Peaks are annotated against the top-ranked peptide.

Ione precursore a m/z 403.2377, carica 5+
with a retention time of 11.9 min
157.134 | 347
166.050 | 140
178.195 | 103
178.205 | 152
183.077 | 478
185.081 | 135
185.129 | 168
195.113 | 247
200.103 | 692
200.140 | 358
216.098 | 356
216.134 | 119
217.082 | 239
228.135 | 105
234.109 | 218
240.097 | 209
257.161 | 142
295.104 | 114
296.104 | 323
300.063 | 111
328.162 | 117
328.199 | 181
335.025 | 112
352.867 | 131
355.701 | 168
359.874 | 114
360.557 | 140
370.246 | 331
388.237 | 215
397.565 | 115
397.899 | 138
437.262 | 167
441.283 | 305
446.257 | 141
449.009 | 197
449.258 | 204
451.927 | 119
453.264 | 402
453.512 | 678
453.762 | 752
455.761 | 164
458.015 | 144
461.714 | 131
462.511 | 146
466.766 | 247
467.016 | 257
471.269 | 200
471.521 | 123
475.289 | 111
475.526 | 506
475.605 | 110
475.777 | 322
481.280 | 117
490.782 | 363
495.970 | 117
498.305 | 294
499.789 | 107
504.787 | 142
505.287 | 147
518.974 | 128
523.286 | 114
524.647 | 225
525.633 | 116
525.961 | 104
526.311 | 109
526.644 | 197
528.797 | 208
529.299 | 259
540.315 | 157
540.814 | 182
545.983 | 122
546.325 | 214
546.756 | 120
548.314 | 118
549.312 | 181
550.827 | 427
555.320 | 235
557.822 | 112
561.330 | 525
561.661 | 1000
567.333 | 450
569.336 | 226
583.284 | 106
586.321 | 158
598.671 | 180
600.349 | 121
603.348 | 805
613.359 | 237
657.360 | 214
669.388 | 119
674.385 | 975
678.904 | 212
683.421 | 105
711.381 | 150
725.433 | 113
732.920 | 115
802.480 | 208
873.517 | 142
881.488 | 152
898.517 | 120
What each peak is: 674.385 -> y7, 603.348 -> y6, 200.103 -> int AGA, 561.330 -> b12-H2O^2+, 567.333 -> y18^3+, 550.827 -> y12^2+, 216.098 -> y2-H2O, 157.134 -> a2, 370.246 -> int KIQ, 441.283 -> int AKIQ, 529.299 -> y5-NH3, 217.082 -> y2-NH3, 524.647 -> y17^3+, 234.109 -> y2, 546.325 -> y5, 657.360 -> y7-NH3, 678.904 -> y15^2+, 802.480 -> y8, 328.199 -> int AKGA, 185.129 -> b2, 437.262 -> y9^2+, 586.321 -> y6-NH3, 873.517 -> y9, 257.161 -> int KGA, 328.162 -> int AQQ, 475.289 -> y4, 228.135 -> int GAV
Potential peptides:
  IAQQSKGAKGAVAKAGAKIQS - almost certain, 99%
Elemental formula: C86H154N28O27 | Precursor mass error: -0.8 ppm | Bond coverage: 12 of 20

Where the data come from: The material is from Physcomitrium patens. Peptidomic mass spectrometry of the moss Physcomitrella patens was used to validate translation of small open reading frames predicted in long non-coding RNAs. Sample conditions: material: gametophore; extract: endogenous peptides. Digestion protocol: none (no protease). Mass spectrometer Q Exactive HF, fragmentation HCD.